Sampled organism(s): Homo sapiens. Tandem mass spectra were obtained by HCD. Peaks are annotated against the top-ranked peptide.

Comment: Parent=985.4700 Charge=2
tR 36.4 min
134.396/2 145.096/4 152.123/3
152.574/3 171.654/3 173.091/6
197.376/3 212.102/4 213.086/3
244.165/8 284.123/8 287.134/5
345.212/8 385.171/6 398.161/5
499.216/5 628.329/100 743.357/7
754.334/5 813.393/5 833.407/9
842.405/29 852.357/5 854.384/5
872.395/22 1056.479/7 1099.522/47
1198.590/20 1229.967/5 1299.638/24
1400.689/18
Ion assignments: a2 145.096, b2 173.091, internal NP 212.102, internal PD 213.086, y2 244.165, internal PDA 284.123, b3 287.134, y3 345.212, internal PDAT 385.171, b5 499.216, y6 628.329, y7 743.357, b8-H2O 754.334, y16-H2O^2+ 833.407, y16^2+ 842.405, b9-NH3 854.384, y8 872.395, y10 1099.522, y11 1198.590, y12 1299.638, y13 1400.689
Candidates, best first:
1. TANPDATTVNIEDPGETPK, probability 99%
Modified residues: none | Explained intensity: 90% | Cleavages seen: 12 of 18 | Protein: Protein YIPF1 (YIPF1, Q9Y548) | Protein positions: 20-38